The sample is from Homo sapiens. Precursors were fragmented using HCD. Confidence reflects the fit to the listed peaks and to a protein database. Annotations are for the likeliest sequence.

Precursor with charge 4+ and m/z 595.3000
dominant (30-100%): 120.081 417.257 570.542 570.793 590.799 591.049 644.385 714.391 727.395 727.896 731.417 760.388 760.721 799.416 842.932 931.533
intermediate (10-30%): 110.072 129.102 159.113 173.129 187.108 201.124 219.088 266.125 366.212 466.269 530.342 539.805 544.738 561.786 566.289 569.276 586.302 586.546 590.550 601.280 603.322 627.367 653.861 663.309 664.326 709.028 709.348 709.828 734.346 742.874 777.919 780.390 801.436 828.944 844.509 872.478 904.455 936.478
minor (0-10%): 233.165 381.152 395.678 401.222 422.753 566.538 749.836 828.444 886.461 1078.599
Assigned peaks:
  570.793 y19^4+i
  731.417 y6
  591.049 p-17^4
  760.721 y19^3+i
  570.542 y19^4
  590.799 p-18^4
  644.385 y5
  120.081 immonium F
  417.257 y3
  760.388 y19^3
  931.533 y8
  727.896 y12^2+i
  727.395 y12^2
  714.391 y6-17
  653.861 y11^2
  530.342 y4
  366.212 y6^2
  110.072 immonium H
  539.805 y9^2
  219.088 b2-18
  466.269 y8^2
  266.125 HQ internal
  844.509 y7
  777.919 y13^2
  201.124 SI internal
  129.102 y1-18
  828.944 y14^2+i
  173.129 SI-28 internal
  381.152 HQD internal
  828.444 y14^2
  1078.599 y9
  422.753 y7^2
Candidates, best first:
  [Acetyl]-GHQDKDTTFDLFSISNINRK (99%)
Mods: acetylation on the N-terminus | Precursor mass error: +2.0 ppm | From protein: Thrombospondin-2 (THBS2, P35442) | Residues: 19-38 | Species: Homo sapiens | Precursor neutral mass: 2377.171 Da | Stretches of unproven order: H2-D6, D10-L11, N18-K20
Likely interfering peptide: HVVSLEDVGLADSQWK, 3+, precursor 594.97. Ions: y5 663.309, y6 734.346, b7 780.390, y8 904.455, b9 936.478